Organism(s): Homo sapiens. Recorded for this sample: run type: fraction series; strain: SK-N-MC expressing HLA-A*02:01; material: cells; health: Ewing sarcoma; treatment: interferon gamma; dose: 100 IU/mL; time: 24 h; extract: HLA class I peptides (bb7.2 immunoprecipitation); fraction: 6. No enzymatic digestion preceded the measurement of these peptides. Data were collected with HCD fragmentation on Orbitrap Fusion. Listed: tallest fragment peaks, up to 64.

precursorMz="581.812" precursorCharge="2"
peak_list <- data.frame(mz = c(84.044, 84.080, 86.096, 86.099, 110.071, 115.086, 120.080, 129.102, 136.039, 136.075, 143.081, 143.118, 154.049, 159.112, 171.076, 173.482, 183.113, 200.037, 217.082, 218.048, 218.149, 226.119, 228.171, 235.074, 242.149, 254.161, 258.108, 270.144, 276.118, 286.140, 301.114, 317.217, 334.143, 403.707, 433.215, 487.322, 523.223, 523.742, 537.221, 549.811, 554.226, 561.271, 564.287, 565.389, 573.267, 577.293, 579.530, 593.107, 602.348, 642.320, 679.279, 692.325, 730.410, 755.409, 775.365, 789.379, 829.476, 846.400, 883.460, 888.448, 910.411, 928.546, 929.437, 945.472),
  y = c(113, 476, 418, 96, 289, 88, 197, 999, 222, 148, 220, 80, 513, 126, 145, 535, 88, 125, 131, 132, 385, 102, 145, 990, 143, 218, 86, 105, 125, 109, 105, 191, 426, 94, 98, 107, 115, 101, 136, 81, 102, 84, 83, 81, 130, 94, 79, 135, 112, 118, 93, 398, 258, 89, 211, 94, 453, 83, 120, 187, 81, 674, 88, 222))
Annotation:
y_2: 218.149
y_3: 317.217
y_5: 487.322
y_6: 602.348
y_7: 730.410
y_8: 829.476
y_9: 928.546
b_2: 235.074
b_3: 334.143
b_4: 433.215
b_5: 561.271
b_8: 846.400
b_9: 945.472
b_2-CH4SO: 171.076
b_3-CH4SO: 270.144
prec-CH4SO(2+): 549.811
internal-DGI: 286.140
internal-QDG: 301.114
immonium Q-NH3: 84.044
immonium K-NH3: 84.080
immonium L/I: 86.096
Potential peptides: {"SM(ox)VVQDGIVKA": "near certain"}
Mods: oxidation on M2
Chemical formula: C49H87N13O17S
Calculated mass: 1161.6064 Da
Cleavages seen: 7 of 10
Source protein: Peroxiredoxin-5, mitochondrial (PRDX5, P30044)
Species: Homo sapiens
Measured neutral mass: 1161.609 Da
Stretches of unproven order: S1-M2, G7-I8, K10-A11